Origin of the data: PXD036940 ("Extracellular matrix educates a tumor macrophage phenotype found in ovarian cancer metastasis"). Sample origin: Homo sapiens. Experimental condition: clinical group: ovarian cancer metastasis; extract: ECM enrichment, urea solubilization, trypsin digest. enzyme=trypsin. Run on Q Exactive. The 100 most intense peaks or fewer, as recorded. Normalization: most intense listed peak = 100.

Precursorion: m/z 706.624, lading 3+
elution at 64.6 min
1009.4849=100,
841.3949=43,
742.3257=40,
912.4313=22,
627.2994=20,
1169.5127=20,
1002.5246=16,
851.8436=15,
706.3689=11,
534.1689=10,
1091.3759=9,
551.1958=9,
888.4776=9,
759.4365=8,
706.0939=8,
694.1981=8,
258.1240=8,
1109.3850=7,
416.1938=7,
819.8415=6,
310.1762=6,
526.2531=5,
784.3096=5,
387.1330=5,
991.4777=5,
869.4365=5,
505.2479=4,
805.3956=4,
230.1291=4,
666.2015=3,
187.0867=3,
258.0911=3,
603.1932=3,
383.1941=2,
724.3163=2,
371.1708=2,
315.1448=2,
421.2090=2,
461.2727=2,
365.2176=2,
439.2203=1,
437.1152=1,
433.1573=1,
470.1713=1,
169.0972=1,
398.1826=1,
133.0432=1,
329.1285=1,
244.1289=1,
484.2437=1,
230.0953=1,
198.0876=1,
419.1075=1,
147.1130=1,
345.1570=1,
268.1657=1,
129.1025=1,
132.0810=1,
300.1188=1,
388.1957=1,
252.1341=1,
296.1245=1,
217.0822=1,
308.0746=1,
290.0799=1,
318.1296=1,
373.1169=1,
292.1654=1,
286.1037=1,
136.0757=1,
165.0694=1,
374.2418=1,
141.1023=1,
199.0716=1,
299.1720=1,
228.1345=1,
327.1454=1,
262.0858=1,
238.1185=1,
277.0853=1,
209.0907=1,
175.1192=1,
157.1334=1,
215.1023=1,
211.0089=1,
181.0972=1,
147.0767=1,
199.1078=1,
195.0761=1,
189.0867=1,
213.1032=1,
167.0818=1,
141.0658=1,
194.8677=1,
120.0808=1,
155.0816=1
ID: AWGTP[+15.9949]C[+57.0215]EMC[+57.0215]PAVN[+0.9840]TSEYK [0.55]; or AWGTPC[+57.0215]EM[+15.9949]C[+57.0215]PAVN[+0.9840]TSEYK [0.45]
These differ only in where the modification sits.
Protein's organism: Homo sapiens
What each peak is (best match):
* 1009.4849 = y9
* 841.3949 = y7
* 742.3257 = y6
* 912.4313 = y8
* 627.2994 = y5
* 1169.5127 = y10
* 851.8436 = y14^2
* 534.1689 = internal P[+15.9949]C[+57.0215]EM
* 1091.3759 = b9-H2O
* 694.1981 = internal P[+15.9949]C[+57.0215]EMC[+57.0215]
* 258.1240 = b2
* 1109.3850 = b9
* 416.1938 = b4
* 310.1762 = y2
* 526.2531 = y4
* 991.4777 = y9-H2O
* 505.2479 = y9^2
* 230.1291 = a2
* 258.0911 = internal C[+57.0215]P
* 383.1941 = internal PAVN[+0.9840]
* 724.3163 = y6-H2O
* 315.1448 = b3
* 421.2090 = y3-H2O
* 439.2203 = y3
* 433.1573 = internal N[+0.9840]TSE
* 169.0972 = internal PA
* 398.1826 = b4-H2O
* 133.0432 = C(cam) immonium
* 329.1285 = internal C[+57.0215]PA
* 484.2437 = internal PAVN[+0.9840]T
* 230.0953 = internal C[+57.0215]P-CO
* 147.1130 = y1
* 345.1570 = internal WGT
* 268.1657 = internal PAV
* 129.1025 = y1-H2O
* 300.1188 = internal TSE-H2O
* 388.1957 = a4
* 217.0822 = internal N[+0.9840]T
* 290.0799 = internal C[+57.0215]E
* 318.1296 = internal TSE
* 292.1654 = y2-H2O
* 136.0757 = Y immonium
* 141.1023 = internal PA-CO
* 199.0716 = internal N[+0.9840]T-H2O
* 327.1454 = internal WGT-H2O
* 262.0858 = internal C[+57.0215]E-CO
* 215.1023 = internal TP[+15.9949]
* 147.0767 = y2-NH3^2
* 189.0867 = internal TS